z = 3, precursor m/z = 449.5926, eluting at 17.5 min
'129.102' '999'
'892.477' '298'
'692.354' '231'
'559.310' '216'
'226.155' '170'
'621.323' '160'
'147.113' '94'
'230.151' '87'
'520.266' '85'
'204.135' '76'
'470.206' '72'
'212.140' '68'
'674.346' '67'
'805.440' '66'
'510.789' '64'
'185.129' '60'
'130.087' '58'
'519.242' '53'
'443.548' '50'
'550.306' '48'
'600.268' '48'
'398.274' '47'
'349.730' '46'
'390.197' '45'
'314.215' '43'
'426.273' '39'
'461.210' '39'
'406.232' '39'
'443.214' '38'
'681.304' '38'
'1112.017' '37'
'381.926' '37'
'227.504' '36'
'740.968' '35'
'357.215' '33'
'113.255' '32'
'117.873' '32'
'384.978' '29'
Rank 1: TKPKSIATNTGTK, 99%
Modified residues: none
Molecular formula: C57H103N17O20
Calculated mass: 1345.7565 Da
Precursor mass error: -0.4 ppm
Cleavages seen: 10 of 12
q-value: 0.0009
Protein's organism: Saccharomyces cerevisiae
Order not fixed by the main ion series: T1-K2, T10-G11
Ion assignments:
y1-18: 129.102
y1-17: 130.087
y1: 147.113
int(IA): 185.129
b2-18: 212.140
int(KP): 226.155
b2: 230.151
y4: 406.232
int(PKSI): 426.273
y10^2+: 510.789
y5: 520.266
b11^2+: 550.306
y11^2+: 559.310
y6: 621.323
y7-18: 674.346
y7: 692.354
y8: 805.440
y9: 892.477

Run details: The sample was sourced from Saccharomyces cerevisiae. Sample conditions: material: mitochondria. Proteolysis: trypsin. Source instrument: Orbitrap Exploris 480.